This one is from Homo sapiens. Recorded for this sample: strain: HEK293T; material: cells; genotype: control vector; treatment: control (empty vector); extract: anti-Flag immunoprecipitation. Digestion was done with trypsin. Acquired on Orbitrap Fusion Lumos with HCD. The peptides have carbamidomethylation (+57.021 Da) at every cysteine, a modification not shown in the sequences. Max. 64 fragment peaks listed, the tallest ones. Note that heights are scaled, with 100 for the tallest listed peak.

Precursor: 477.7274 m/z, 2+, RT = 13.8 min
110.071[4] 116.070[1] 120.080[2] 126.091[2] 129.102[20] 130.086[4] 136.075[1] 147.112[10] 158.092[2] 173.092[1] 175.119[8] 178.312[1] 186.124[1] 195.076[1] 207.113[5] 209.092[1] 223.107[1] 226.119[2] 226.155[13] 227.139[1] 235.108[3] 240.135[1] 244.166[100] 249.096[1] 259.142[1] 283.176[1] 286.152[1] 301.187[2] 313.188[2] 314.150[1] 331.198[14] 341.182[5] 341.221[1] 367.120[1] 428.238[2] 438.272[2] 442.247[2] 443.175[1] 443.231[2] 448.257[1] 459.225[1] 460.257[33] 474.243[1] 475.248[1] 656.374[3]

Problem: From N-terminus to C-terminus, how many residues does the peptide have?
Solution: It has 9 residues.

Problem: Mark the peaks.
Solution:
mz,ion
147.112,y1 +K
244.166,y2 +P
341.221,y3 +P
438.272,y4 +P
341.182,y6 2+ +EN
129.102,y1-H2O
130.086,y1-NH3
226.155,y2-H2O
227.139,y2-NH3

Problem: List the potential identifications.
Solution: ESGENPPPK [0.90]

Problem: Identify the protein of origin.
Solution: Chromosome-associated kinesin KIF4A (KIF4A, O95239), residues 786 to 794.

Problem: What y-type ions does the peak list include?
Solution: y1, y2, y3, y4 and y6.